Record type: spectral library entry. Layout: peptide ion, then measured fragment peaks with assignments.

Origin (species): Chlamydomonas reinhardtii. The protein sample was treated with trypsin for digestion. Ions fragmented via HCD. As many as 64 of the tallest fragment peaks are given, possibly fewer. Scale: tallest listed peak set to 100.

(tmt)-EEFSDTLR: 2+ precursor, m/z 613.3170
110.07 34
112.09 13 R-NH3 immonium
115.09 3
116.07 7
120.08 20 F immonium
136.08 37
143.12 4
143.35 4
149.72 4
158.09 7 y1-NH3
175.12 83 y1
176.98 3
187.14 6
188.16 4
203.06 4
215.14 6
230.17 58 intact tag
244.85 4
244.88 5
244.89 6
245.63 3
248.18 5
286.10 5
288.20 5 y2
331.21 4 a1
344.27 3
346.28 8
359.21 16 b1
376.28 27
376.30 4
389.25 38 y3
434.31 3
473.33 8
485.55 4
488.25 16 b2
492.30 15
493.32 36
494.31 43
495.35 14
496.32 13
536.35 20
554.36 100
562.37 4
635.32 9 b3
654.35 7
694.76 3
710.32 4
722.35 5 b4
738.37 5 y6
837.38 59 b5
867.41 8 y7
894.40 5
920.41 5 b6-H2O
938.43 20 b6
939.40 4
945.11 4
945.23 4
1067.50 14
1068.49 27
1070.50 14
Probability: 99%

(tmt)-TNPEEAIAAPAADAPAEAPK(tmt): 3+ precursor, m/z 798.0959
110.07 3
141.10 18 internal AP-CO
169.10 35 internal AP
175.12 2
185.13 2 internal AI
201.09 3 internal EA
230.17 14 intact tag
237.17 2 y2(2+)
240.13 15 internal AAP
258.11 3 internal AAD
271.66 3
272.12 2 internal AEA
284.12 3 internal DAP
298.14 13 internal PAE
309.15 5
311.17 2 internal AAPA
322.18 3
327.67 2
331.22 4 b1
336.18 13
337.15 3
341.18 2
355.16 33 internal PAAD
356.14 3 internal PEE
369.18 10 internal APAE
376.27 18 y1
398.20 5
400.70 32
408.19 2
421.25 6 y6(2+)
426.20 14 internal PAADA
436.22 28
445.26 19 b2
472.32 4
473.33 100 y2
492.76 10
497.23 2
526.35 2 y3-H2O
528.28 6
544.36 28 y3
643.36 2 a4
655.40 4 y4-H2O
671.35 14 b4
673.41 14 y4
744.44 11 y5
772.40 4 a5
800.40 34 b5
823.48 2 y6-H2O
840.49 2
841.50 55 y6
843.44 5 a6
853.42 3 b6-H2O
870.43 3
871.43 79 b6
912.53 10 y7
956.52 5 a7
984.52 29 b7
1027.56 8 y8
1054.55 2
1055.55 41 b8
1098.60 4 y9
1126.59 35 b9
1266.69 7 y11
1480.74 2 b13
Probability: 99%

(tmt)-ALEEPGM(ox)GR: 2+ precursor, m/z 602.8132
110.07 1
112.09 3 R-NH3 immonium
115.09 2
116.07 1
158.09 5 y1-NH3
175.12 7 y1
188.16 1
215.11 3 y2-NH3
230.17 14 intact tag
232.14 6 y2
238.12 2
273.21 6 a1
287.14 2
298.15 1
301.21 11 b1
376.27 2
386.29 3 a2
409.22 2
414.29 6 b2
441.22 3
452.22 4
469.25 27 y5-CH4SO
515.34 4 a3
527.79 5
533.25 3 y5
543.33 15 b3
557.30 2
561.81 2
570.81 100 prec-CH4SO(2+)
586.37 2
595.30 4
598.29 6 y6-CH4SO
644.38 8 a4
672.37 23 b4
727.33 4 y7-CH4SO
826.45 7 b6
840.42 6 y8-CH4SO
909.48 3 b7-CH4SO
911.46 4
946.88 2
965.46 2
968.47 1
982.49 11
985.50 7
986.50 9
Probability: 99%

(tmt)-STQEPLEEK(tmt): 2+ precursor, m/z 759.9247
110.07 3
173.15 3
175.12 7
175.16 2
176.16 3
186.15 4
188.16 4
230.11 2 internal TQ
230.17 94 intact tag
274.19 2
289.21 10 a1
317.20 27 b1
340.18 3 internal EPL
343.21 4
374.22 3 y4(2+)
376.27 47 y1
390.25 4 a2
400.24 3 b2-H2O
418.25 18 b2
435.28 3
502.28 7
505.32 30 y2
518.31 14 a3
528.30 3 b3-H2O
546.31 36 b3
631.36 2
634.36 15 y3
647.36 30 a4
675.35 71 b4
687.37 4
690.38 8
727.89 41
729.40 2
737.91 3
741.91 3
747.44 8 y4
750.92 17 prec-H2O(2+)
772.40 3 b5
826.48 4 y5-H2O
844.50 100 y5
857.49 4 a6
885.49 14 b6
947.32 3
955.53 9 y6-H2O
973.54 10 y6
986.53 3 a7
1014.53 16 b7
1084.57 8 y7-NH3
1085.55 3
1101.59 3 y7
1112.57 4
1143.57 14 b8
1161.58 6
1202.64 8 y8
1225.63 2
1289.68 5
1297.65 4
1343.70 9
1345.70 3
1346.70 4
1360.71 12
1361.71 50
1363.72 19
1364.72 26
Probability: 99%

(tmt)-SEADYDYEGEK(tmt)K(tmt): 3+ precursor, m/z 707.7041
110.07 16
112.09 5
136.08 15 Y immonium
173.15 8
175.12 5
175.16 3
176.16 4
186.15 3
188.16 11
230.17 100 intact tag
248.18 9
276.17 3
289.21 5 a1
313.24 3
317.20 16 b1
324.12 3
367.27 12 y2(2+)
376.27 26 y1
418.25 5 a2
446.24 20 b2
460.30 40 y4(2+)
473.33 9
505.16 5
517.28 8 b3
517.74 3
518.24 8
524.82 9 y5(2+)
570.38 3
605.85 4
606.30 3
606.35 68 y6(2+)
632.31 55 b4
663.87 9 y7(2+)
675.83 4
701.70 5 prec-H2O(3+)
733.53 8 y2
745.39 15 y8(2+)
762.47 4
778.36 4
802.91 9 y9(2+)
838.43 9 y10(2+)
873.41 5 b11(2+)
882.42 11
903.92 4
910.39 53 b6
912.45 3
919.59 13 y4
946.46 15
973.47 13
981.98 25
982.48 81
996.98 3
1048.63 3 y5
1053.57 4
1054.57 11
1073.46 4 b7
1175.53 3
1202.50 16 b8
1211.70 3 y6
1332.65 4
1388.56 4 b10
1806.83 17
1808.85 9
1812.85 5
Probability: 99%

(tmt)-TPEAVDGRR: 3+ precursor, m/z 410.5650
110.07 53
112.09 17 R-NH3 immonium
115.09 10
116.07 13
143.12 11
158.09 19 y1-NH3
173.15 7
175.12 90 y1
175.16 6
186.11 6 y3-NH3(2+)
188.16 3
194.62 100 y3(2+)
197.10 8
199.11 9 internal PE-CO
200.64 19
214.13 6 internal GR
214.64 3
227.10 16 internal PE
230.17 55 intact tag
232.14 17
263.18 3
269.12 6
272.17 3
287.13 3
287.19 13
298.14 12 internal PEA
301.24 3
303.22 15 a1
304.16 32
329.16 3 internal DGR
329.24 16
331.22 51 b1
333.13 17
335.73 7
337.19 13 y6(2+)
346.22 5
346.26 8
349.21 3
351.14 13
358.21 6
371.21 17 y3-NH3
372.28 6
376.27 25
388.24 7 y3
400.28 3 a2
450.24 22 y8(2+)
457.30 29
485.26 9 y4-H2O
486.24 15 y4-NH3
499.34 5
515.30 13
516.30 25
528.37 7
529.32 15 a3
556.37 7
557.31 45 b3
584.32 3 y5-H2O
585.31 5 y5-NH3
600.35 6 a4
628.35 20 b4
656.35 3 y6-NH3
662.33 6
664.34 3
785.39 3 y7-NH3
Probability: 98%